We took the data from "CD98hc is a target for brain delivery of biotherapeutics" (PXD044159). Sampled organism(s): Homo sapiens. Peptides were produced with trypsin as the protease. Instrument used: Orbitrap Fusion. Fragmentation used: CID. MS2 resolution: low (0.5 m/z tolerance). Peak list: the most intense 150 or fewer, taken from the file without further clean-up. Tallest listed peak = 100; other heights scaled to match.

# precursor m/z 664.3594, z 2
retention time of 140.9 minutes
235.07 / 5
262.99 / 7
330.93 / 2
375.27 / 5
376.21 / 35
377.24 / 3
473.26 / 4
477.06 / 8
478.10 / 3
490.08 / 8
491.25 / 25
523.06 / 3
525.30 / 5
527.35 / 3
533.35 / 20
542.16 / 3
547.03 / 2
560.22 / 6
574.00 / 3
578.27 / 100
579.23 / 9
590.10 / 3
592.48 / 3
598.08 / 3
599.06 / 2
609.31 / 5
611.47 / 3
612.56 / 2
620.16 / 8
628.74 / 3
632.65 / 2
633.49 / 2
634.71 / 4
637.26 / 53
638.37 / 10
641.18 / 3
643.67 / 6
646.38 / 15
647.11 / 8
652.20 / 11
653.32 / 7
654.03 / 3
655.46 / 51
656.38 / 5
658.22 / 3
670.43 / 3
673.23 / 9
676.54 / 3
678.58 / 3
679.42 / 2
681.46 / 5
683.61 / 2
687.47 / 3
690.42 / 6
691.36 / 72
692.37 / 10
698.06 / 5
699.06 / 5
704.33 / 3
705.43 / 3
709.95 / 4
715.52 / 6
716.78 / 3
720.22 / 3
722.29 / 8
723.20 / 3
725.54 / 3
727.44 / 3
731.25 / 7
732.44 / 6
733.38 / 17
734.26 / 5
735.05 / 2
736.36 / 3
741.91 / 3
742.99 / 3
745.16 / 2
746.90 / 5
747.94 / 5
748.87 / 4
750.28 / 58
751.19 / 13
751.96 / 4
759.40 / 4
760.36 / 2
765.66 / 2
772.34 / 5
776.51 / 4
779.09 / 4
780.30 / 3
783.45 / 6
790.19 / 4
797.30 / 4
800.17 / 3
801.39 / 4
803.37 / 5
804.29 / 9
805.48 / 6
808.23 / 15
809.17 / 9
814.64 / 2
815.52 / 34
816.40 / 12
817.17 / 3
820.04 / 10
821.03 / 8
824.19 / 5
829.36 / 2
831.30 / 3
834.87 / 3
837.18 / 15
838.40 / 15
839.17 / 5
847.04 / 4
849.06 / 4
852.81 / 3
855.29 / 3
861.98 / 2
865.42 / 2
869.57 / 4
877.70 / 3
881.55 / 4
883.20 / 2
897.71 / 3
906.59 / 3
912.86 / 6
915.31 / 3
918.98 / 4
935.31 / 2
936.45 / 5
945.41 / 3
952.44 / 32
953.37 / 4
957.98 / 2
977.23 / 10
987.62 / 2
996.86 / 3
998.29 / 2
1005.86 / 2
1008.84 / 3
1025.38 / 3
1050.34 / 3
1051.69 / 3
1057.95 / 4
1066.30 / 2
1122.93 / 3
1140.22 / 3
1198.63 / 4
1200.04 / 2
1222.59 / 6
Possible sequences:
1. DFINFISDK(+229.16): 0.99
Formula: C59[13C]4H95N12[15N]O18
Mass error: +1.5 ppm
Backbone bonds with an ion: 7 of 8
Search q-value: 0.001
Protein match: Thioredoxin-related transmembrane protein 1 (TMX1, Q9H3N1)
Residues: 122-130
Species: Homo sapiens
Observed mass: 1326.704 Da
Residues the ladder does not order: D1-F2
Ion assignments:
- 376.21: y1 +K(+229.16)
- 491.25: y2 +D
- 578.27: y3 +S
- 691.36: y4 +I
- 838.40: y5 +F
- 952.44: y6 +N
- 533.35: y7(2+) +I
- 262.99: b2 +DF
- 490.08: b4 +IN
- 637.26: b5 +F
- 750.28: b6 +I
- 560.22: y3-H2O
- 733.38: b6-NH3
- 235.07: a2
- 722.29: a6
- 655.46: p-H2O(2+)
- 377.24: y1+i
- 579.23: y3+i
- 638.37: b5+i
- 692.37: y4+i
- 734.26: b6-NH3+i
- 751.19: b6+i
- 953.37: y6+i